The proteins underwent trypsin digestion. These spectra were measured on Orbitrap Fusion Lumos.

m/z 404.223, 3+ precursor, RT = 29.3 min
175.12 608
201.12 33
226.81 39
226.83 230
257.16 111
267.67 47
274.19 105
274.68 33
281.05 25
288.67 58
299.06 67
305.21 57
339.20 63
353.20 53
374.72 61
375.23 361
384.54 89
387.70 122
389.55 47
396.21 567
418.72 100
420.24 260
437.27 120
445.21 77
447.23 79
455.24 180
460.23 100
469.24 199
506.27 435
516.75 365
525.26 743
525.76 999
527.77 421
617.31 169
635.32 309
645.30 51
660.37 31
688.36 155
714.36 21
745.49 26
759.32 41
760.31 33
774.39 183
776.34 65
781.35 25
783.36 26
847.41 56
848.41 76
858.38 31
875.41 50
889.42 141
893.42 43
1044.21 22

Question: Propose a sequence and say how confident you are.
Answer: [+304.2071]-DREMTVR [99%]

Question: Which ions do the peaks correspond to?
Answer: 175.12 y1, 396.21 y6++, 506.27 y4, 375.23 y3, 635.32 y5, 420.24 b1, 469.24 b5++, 774.39 y6-NH3, 617.31 y5-H2O, 688.36 b3-NH3, 387.70 y6-NH3++, 257.16 y2-NH3, 274.19 y2, 418.72 b4++, 460.23 b5-H2O++, 288.67 b2++, 305.21 intact tag, 353.20 b3++, 201.12 internal TV

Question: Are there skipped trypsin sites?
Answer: Uncut after R2; total 1.

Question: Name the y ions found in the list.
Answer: y1, y2, y3, y4, y5 and y6.